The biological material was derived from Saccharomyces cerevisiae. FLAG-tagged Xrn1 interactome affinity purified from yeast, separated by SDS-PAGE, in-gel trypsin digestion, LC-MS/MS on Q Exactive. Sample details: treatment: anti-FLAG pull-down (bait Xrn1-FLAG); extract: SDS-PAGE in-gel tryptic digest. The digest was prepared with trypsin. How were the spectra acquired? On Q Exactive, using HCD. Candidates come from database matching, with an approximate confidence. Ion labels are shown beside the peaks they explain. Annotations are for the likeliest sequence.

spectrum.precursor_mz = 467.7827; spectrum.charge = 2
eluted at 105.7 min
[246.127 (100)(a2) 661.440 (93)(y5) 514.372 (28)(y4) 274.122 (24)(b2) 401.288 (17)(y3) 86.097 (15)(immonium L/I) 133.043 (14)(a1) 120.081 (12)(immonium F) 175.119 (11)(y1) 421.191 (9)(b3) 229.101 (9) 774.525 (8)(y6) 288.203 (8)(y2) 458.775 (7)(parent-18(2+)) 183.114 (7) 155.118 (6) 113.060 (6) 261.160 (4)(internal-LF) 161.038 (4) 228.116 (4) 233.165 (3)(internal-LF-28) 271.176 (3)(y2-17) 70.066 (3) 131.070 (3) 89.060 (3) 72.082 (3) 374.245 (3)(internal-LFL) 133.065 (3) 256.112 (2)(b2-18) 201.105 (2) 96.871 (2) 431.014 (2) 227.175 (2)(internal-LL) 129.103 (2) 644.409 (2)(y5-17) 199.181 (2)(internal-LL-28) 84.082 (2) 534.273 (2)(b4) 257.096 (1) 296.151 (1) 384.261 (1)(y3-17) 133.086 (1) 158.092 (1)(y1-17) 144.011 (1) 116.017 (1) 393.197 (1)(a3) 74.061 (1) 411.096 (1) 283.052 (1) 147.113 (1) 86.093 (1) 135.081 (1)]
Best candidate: C[+57.0215]LFLLLR, probability 99%
Modifications: carbamidomethylation on C1
Molecular formula: C44H75N11O9S
Matched intensity: 84%
Protein match: RNA polymerase-associated protein CTR9 (CTR9, P89105)
Organism: Saccharomyces cerevisiae
Cleavage: one end was not made by the enzyme